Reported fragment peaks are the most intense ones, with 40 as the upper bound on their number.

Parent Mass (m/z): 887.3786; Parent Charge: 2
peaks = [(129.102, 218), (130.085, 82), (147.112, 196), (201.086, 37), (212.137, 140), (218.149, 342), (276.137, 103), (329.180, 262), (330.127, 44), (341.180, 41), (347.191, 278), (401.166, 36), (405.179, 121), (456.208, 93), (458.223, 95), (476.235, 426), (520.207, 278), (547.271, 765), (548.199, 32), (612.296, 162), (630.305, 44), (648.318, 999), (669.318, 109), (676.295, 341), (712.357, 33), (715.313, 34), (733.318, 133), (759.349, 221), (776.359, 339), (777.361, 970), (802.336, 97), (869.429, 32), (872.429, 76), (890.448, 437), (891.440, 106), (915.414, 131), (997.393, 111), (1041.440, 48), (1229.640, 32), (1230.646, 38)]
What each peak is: y1-H2O at 129.102 | y1-NH3 at 130.085 | y1 at 147.112 | internal AE at 201.086 | b2-CH4SO at 212.137 | y2 at 218.149 | b2 at 276.137 | y3-H2O at 329.180 | internal AEE at 330.127 | b3-CH4SO at 341.180 | y3 at 347.191 | internal EDGV at 401.166 | b3 at 405.179 | b4-CH4SO at 456.208 | y4-H2O at 458.223 | y4 at 476.235 | b4 at 520.207 | y5 at 547.271 | b6-CH4SO at 612.296 | y6-H2O at 630.305 | y6 at 648.318 | b7-CH4SO at 669.318 | b6 at 676.295 | b7-H2O at 715.313 | b7 at 733.318 | y7-H2O at 759.349 | y7 at 777.361 | y8-H2O at 872.429 | y8 at 890.448 | b9 at 997.393 | y9 at 1041.440
Peptide: KM(ox)EDGVGC(triox)LETAEEAK [0.90]
Modified residues: oxidation on M2 and trioxidation on C8
Bond coverage: 13 of 15
From protein: Myosin-9 (Myh9, Q8VDD5)
Taxon: Mus musculus

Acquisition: The sample under study is from Mus musculus. Recorded for this sample: strain: Pkd1 flox/flox; Pax8rtTA; TetOCre; material: primary kidney cell culture; extract: anti-Anks3 immunoprecipitate, 75 kDa gel band. The digest was prepared with trypsin. Spectrometer: Q Exactive Plus.